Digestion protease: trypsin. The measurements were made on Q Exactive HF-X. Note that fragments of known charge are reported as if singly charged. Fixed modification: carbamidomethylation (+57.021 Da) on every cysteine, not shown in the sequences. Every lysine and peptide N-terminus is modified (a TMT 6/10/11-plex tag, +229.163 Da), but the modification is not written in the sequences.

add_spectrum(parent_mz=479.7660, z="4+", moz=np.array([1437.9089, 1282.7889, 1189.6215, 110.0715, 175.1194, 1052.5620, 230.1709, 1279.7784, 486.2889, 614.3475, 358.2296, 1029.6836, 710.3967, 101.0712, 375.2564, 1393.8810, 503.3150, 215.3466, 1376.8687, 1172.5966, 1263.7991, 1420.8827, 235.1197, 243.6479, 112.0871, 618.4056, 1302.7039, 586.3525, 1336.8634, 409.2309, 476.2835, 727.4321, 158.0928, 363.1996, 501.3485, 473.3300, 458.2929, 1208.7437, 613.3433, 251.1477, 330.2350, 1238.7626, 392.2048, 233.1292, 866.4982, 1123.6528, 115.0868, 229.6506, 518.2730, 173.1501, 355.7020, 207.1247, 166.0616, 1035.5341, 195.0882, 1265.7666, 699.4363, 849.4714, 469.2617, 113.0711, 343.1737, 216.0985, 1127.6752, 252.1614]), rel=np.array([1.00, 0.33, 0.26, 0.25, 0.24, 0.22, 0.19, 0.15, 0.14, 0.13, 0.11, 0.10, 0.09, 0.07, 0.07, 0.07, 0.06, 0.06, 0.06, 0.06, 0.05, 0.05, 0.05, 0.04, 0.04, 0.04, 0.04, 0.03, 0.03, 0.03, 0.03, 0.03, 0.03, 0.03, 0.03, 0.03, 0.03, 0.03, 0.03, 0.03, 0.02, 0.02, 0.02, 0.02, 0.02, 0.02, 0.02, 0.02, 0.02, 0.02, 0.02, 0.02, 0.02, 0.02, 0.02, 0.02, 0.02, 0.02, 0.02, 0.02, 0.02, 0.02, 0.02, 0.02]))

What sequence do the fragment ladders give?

The precursor ion (m/z 479.7660, charge 4+) has a neutral mass of 1915.035 Da.

Take water plus a proton (19.018) as the start and read the y series from the C-terminus:
y1 175.1194: +156.1016 = R
y3 363.1996: +188.0802 = a gap, perhaps G + M, or S + T
y4 476.2835: +113.0839 = L/I
y5 613.3433: +137.0598 = H
y6 710.3967: +97.0534 = P
y7 866.4982: +156.1015 = R
y ion 1052.5620: +186.0638 = a gap, perhaps W, or A + D, or E + G
y ion 1189.6215: +137.0595 = H
y ion 1302.7039: +113.0824 = L/I
MH+ - last y ion: 613.34 = unidentified residues

b series from the N-terminal end, starting value H+ (1.007):
b1 358.2296: +357.2223 = Q with the terminal +229.16
b2 486.2889: +128.0593 = Q
b3 614.3475: +128.0586 = Q
b4 727.4321: +113.0846 = L/I

Putting the steps together: QQQLH{186.0638}RPHL{188.0802}R. This is not a full sequence. Each L may be isoleucine.

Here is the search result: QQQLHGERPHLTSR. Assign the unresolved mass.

The gap of 186.0638 is GE, calculated 186.064.
The gap of 188.0802 is TS, calculated 188.080.
Its calculated mass is 1915.034 Da, and the precursor gives 1915.035.

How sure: near certain, 99%
Explained peaks: 101.07 is imm. Q; 110.07 is imm. H; 112.09 is imm. R-NH3; 158.09 is y1-NH3; 175.12 is y1; 230.17 is whole tag; 330.24 is a1; 343.17 is int(GER); 355.70 is y6^2; 358.23 is b1; 363.20 is y3; 458.29 is a2; 469.26 is b2-NH3; 476.28 is y4; 486.29 is b2; 518.27 is y9-NH3^2; 586.35 is a3; 613.34 is y5; 614.35 is b3; 699.44 is a4; 710.40 is y6; 727.43 is b4; 849.47 is y7-NH3; 866.50 is y7; 1035.53 is y9-NH3; 1052.56 is y9; 1172.60 is y10-NH3; 1189.62 is y10; 1302.70 is y11